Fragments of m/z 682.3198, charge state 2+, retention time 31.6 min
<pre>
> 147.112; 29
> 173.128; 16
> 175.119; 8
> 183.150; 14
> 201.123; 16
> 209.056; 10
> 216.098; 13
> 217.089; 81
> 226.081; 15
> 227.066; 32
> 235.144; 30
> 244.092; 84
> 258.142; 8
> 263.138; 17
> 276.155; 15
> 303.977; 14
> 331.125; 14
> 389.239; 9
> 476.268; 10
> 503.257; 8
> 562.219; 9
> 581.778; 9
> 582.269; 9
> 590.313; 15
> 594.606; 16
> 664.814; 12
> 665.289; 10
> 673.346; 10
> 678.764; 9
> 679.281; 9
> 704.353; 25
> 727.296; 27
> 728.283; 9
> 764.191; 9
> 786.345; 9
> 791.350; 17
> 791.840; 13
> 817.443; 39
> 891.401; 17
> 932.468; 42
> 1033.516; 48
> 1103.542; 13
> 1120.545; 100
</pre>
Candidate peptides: {"DQSTDLNNSLEK": "confident, 99%"}
Mass error: -0.9 ppm | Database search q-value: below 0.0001 | From protein: Golgin B1 (GOLGB1, A0AAA9SMB5) | Protein's organism: Bos taurus | Measured neutral mass: 1362.625 Da
Identified fragments: y1 at 147.11; int SL-CO at 173.13; int SL at 201.12; a2 at 216.10; b2-H2O at 226.08; b2-NH3 at 227.07; b2 at 244.09; y2-H2O at 258.14; y2 at 276.16; b3 at 331.13; y3 at 389.24; y4 at 476.27; y5 at 590.31; y6 at 704.35; y7 at 817.44; y8 at 932.47; y9 at 1033.52; y10 at 1120.55

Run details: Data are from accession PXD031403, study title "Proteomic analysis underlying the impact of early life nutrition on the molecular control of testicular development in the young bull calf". Sample species: Bos taurus. The sample: material: testes parenchyma. The enzyme used for digestion was trypsin. The instrument was Q Exactive, and the fragmentation method was HCD.